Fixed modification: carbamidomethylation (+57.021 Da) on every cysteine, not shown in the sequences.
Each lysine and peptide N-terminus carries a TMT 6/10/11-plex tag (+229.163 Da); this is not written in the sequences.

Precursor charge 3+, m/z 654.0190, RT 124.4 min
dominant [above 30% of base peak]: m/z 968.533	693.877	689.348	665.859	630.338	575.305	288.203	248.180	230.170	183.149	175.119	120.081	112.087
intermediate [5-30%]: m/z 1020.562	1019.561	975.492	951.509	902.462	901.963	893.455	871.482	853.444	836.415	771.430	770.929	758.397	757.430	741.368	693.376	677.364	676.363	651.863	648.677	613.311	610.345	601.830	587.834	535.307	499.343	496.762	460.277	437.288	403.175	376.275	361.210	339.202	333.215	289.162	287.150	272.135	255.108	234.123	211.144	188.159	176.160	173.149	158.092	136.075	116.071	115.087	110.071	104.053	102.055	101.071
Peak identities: y(1) +R (175.119), y(2) +N (289.162), y(5) +PLM (630.338), y(6) +Q (758.397), y(7) +L (871.482), y(8) +P (968.533), y(11) 2+ +NFR (693.376), b(1) +M (361.210), b(2) +V (460.277), b(3) +D (575.305), b(4) +N (689.348), b(5) +F (836.415), b(6) 2+ +R (496.762), b(8) 2+ +PL (601.830), b(9) 2+ +Q (665.859), b(11) 2+ +PL (770.929), y(1)-NH3 (158.092), y(2)-NH3 (272.135), y(3)-NH3 (403.175), y(5)-NH3 (613.311), y(6)-NH3 (741.368), y(8)-NH3 (951.509), b(6)-NH3 (975.492), a(1) (333.215), PL-CO internal (183.149), PL internal (211.144), PLQ internal (339.202), imm Q (101.071), imm M (104.053), imm R-NH3 (112.087), imm F (120.081), intact tag (230.170), y(11) 2+ 13C (693.877)
Putative IDs:
1. MVDNFRPLQPLMNR: 99%
Mods: only the fixed ones; Molecular formula: C83[13C]4H143N24[15N]O22S2; Theoretical neutral mass: 1959.0385 Da; From protein: Carbonic anhydrase 5B, mitochondrial (Ca5b, Q9QZA0); Location: 277-290; Species: Mus musculus; Order taken from the database: P10-L11

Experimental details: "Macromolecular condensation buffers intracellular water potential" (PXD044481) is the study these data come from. Organism of origin: Mus musculus. Recorded for this sample: material: primary lung fibroblasts; tmt channels: control, hypoosmotic, hyperosmotic, low temperature, high temperature (duplicates) mixed in one run. Proteins were subjected to digestion with trypsin. For these measurements the instrument was Q Exactive and fragmentation was done by HCD.